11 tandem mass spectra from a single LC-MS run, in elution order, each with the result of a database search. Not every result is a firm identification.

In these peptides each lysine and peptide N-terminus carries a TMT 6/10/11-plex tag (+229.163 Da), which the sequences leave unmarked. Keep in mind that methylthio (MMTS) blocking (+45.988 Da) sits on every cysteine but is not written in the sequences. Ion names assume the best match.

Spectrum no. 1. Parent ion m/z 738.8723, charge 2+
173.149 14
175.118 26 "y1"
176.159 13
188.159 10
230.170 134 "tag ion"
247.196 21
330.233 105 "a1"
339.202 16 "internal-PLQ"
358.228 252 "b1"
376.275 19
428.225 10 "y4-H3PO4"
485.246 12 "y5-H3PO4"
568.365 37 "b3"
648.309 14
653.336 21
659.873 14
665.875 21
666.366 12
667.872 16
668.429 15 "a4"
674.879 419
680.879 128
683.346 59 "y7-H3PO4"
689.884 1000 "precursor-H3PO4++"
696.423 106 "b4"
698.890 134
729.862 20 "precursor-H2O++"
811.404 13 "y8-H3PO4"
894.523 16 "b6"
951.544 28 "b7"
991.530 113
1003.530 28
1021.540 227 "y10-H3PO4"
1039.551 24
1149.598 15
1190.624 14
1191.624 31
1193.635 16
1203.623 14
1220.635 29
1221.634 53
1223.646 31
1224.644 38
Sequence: QPLQPTGPSS(ph)R
Confidence in the match: uncertain
Also possible: QPLQPTGPS(ph)SR (uncertain)
The site of the modification is ambiguous.

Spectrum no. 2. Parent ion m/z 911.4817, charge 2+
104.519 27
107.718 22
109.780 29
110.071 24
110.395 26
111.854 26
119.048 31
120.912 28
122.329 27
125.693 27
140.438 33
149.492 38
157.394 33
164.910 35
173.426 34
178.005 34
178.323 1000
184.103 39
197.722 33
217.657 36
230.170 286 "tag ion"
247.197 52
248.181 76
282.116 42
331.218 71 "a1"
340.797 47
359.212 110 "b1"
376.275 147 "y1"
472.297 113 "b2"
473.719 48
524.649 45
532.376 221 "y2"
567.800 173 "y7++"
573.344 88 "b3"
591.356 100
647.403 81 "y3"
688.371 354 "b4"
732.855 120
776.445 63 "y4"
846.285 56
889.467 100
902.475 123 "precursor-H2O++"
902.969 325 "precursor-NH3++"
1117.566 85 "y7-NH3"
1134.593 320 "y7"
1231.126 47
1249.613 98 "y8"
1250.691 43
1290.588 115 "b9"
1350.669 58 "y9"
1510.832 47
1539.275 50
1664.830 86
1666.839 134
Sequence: ELTDQTEEDRK
Confidence in the match: favoured

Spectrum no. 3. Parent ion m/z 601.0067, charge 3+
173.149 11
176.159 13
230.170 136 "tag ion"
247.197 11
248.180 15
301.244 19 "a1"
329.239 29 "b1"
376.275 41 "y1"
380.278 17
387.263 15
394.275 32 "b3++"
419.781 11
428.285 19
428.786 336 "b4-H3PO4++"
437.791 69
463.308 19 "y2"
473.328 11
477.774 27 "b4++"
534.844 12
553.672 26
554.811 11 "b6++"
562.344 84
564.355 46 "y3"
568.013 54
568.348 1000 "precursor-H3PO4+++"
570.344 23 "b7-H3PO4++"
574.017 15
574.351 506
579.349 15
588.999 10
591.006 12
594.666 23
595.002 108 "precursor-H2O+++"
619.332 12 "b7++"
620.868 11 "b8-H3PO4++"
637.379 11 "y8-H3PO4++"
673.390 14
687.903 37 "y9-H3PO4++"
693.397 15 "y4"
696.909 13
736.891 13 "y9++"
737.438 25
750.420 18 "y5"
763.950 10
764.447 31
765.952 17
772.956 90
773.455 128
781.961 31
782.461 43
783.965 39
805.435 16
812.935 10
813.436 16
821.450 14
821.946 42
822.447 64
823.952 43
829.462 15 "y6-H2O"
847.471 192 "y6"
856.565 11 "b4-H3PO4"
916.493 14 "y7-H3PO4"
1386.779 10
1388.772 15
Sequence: VTKS(ph)PGETSK
Confidence in the match: secure
Calculated mass: 1800.0003 Da

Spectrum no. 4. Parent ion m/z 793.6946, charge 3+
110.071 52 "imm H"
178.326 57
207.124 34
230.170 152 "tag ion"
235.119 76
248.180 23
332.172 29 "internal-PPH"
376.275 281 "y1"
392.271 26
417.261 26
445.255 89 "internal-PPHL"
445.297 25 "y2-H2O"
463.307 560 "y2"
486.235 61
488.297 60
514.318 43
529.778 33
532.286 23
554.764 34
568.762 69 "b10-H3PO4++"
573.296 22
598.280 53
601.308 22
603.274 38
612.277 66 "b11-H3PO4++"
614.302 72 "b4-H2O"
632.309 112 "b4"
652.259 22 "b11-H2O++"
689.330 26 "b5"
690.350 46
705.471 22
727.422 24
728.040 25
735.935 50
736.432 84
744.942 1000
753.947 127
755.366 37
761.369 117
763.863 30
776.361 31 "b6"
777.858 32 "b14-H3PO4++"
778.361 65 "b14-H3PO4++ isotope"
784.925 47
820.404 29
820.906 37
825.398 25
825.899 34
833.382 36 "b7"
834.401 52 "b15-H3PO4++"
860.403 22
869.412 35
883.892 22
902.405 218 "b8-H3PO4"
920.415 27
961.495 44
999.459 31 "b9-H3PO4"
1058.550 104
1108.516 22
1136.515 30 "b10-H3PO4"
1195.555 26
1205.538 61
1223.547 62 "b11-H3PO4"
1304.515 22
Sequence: GTEDGSGS(ph)PHSPPHLCSK with an M+2 precursor
Confidence in the match: favoured
Also possible: GTEDGSGSPHS(ph)PPHLCSK with an M+2 precursor (outside chance)
The site of the modification is ambiguous.

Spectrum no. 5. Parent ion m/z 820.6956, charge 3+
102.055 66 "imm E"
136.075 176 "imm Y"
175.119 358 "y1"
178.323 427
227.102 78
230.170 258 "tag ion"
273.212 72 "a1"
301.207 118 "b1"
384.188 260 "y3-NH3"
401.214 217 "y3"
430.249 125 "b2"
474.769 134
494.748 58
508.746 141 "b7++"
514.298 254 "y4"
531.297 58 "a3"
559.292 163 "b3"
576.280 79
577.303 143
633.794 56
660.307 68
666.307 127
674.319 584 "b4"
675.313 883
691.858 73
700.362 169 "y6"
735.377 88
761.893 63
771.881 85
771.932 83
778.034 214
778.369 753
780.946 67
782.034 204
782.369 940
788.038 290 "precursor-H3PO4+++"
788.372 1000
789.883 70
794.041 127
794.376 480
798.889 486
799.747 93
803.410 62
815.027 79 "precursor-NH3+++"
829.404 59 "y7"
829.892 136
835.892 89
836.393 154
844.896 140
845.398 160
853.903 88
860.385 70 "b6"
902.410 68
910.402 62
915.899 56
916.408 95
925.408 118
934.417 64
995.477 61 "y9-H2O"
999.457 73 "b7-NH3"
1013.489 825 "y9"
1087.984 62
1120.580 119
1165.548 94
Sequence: AEEN(deam)GERY(ph)STPSEGEIPER
Confidence in the match: probable
Calculated mass: 2459.0692 Da

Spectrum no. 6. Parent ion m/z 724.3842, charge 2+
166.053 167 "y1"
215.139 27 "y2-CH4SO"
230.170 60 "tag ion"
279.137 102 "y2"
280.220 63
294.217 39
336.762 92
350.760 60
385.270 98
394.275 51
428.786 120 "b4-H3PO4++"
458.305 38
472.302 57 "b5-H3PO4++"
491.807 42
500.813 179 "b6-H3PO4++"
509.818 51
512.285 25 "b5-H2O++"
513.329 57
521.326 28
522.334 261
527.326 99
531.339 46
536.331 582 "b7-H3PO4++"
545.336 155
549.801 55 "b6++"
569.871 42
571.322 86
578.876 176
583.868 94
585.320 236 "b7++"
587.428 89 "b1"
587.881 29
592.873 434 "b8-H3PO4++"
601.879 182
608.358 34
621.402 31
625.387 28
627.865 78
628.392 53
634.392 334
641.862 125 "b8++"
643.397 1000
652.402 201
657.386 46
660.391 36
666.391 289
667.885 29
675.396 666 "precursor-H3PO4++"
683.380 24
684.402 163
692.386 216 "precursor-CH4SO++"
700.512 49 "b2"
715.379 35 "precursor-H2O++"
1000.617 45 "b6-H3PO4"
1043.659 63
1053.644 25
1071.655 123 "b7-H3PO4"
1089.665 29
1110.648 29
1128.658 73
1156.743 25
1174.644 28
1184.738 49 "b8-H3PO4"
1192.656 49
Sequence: KISS(ph)SGALM(ox)
Confidence in the match: favoured
Also possible: KIS(ph)SSGALM(ox) (outside chance)
The site of the modification is ambiguous.

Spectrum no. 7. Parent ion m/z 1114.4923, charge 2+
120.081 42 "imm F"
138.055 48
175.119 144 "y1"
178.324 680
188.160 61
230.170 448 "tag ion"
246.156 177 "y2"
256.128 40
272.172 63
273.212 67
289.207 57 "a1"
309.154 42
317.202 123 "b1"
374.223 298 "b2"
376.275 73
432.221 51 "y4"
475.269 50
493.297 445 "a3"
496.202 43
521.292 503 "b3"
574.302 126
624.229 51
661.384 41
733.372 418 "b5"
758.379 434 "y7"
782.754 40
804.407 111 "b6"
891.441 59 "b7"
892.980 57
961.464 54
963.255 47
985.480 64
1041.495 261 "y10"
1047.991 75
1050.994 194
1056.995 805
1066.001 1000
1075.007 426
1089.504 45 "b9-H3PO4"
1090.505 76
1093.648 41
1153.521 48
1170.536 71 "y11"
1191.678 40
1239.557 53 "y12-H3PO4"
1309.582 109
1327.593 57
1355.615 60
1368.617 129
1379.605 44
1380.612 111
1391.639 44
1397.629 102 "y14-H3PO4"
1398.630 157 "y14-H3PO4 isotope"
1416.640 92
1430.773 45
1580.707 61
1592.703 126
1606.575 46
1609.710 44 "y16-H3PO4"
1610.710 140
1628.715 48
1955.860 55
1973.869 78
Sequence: SGFPDASS(ph)EGPEPTQGEAR
Confidence in the match: secure
Calculated mass: 2226.9633 Da
Termini: one end was not made by the enzyme

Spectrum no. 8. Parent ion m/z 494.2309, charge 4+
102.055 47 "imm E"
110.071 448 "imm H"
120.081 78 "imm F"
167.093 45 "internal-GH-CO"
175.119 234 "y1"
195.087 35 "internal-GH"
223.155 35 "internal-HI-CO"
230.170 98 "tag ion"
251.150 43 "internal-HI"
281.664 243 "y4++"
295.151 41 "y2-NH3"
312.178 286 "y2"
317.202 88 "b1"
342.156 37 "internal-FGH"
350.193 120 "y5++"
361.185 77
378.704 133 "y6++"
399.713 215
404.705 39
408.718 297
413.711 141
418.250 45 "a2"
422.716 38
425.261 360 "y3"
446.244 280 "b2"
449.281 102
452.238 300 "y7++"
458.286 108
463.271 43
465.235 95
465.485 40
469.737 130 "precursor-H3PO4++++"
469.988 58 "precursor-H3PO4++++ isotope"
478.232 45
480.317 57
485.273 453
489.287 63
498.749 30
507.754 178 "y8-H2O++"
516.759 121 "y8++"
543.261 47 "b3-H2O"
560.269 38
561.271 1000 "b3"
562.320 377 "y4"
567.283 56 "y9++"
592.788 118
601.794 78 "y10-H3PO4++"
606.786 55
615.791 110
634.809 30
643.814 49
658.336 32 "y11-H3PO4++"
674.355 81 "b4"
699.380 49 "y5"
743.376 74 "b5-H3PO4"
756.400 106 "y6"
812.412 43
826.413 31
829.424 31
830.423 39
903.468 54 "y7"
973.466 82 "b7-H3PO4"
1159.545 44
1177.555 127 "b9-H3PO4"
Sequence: SEDLS(ph)TEFGHHIHR
Confidence in the match: probable
Calculated mass: 1972.8995 Da
Termini: one end was not made by the enzyme

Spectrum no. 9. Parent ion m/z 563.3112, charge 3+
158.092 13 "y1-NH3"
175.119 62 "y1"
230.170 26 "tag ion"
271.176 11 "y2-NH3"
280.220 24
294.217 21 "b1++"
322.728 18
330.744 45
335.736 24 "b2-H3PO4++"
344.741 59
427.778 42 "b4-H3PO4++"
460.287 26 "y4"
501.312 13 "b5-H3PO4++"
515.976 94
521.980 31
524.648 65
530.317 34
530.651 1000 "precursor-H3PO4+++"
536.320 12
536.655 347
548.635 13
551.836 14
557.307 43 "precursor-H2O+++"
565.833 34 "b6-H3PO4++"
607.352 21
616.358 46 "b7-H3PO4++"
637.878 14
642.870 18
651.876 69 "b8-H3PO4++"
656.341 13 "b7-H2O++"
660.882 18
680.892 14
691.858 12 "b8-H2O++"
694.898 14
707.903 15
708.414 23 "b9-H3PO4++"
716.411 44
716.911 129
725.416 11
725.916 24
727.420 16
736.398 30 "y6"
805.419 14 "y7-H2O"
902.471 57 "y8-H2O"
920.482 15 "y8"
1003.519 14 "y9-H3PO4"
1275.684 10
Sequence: KT(ph)PSFETALR
Confidence in the match: probable
Also possible: KTPS(ph)FETALR (outside chance)
The site of the modification is ambiguous.
Calculated mass: 1686.9112 Da
Termini: one end was not made by the enzyme

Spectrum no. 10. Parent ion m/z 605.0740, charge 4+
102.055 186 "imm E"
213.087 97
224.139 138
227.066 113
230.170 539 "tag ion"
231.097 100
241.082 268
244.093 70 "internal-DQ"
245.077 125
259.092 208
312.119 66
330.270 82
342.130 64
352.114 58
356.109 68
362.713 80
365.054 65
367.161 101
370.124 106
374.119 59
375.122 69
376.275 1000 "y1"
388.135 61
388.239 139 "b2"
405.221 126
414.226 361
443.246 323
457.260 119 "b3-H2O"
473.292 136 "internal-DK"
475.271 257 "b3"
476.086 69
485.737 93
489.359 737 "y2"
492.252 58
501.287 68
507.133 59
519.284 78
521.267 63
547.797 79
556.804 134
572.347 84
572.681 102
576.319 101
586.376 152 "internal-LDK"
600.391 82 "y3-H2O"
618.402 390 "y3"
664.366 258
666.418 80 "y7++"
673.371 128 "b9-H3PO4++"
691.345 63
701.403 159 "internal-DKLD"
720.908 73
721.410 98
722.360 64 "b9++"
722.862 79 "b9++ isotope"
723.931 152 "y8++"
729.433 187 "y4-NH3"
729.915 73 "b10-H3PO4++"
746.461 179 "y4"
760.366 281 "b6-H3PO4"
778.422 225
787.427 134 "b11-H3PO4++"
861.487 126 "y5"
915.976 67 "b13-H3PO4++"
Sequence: SASQ(deam)S(ph)SLDKLDQELK
Confidence in the match: probable
Calculated mass: 2416.2707 Da

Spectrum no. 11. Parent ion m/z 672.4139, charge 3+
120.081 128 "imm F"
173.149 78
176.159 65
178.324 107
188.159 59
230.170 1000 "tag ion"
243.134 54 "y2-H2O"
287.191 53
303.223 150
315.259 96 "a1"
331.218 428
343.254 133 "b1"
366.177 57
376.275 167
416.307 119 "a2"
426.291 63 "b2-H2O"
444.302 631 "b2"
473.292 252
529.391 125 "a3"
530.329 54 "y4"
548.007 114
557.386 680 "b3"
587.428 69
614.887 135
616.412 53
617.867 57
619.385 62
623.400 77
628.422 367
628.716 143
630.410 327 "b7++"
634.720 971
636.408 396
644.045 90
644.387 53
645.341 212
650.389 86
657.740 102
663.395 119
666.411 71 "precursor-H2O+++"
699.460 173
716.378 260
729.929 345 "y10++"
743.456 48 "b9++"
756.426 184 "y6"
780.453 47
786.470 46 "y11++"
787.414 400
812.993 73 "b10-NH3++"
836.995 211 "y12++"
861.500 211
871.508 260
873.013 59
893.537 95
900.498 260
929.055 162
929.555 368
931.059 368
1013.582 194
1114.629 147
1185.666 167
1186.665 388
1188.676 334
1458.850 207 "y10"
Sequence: ITIPTFKPERIEL
Confidence in the match: favoured

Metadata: Material from Mus musculus was analysed. Enzyme used for proteolysis: trypsin. MS used: Orbitrap Fusion Lumos.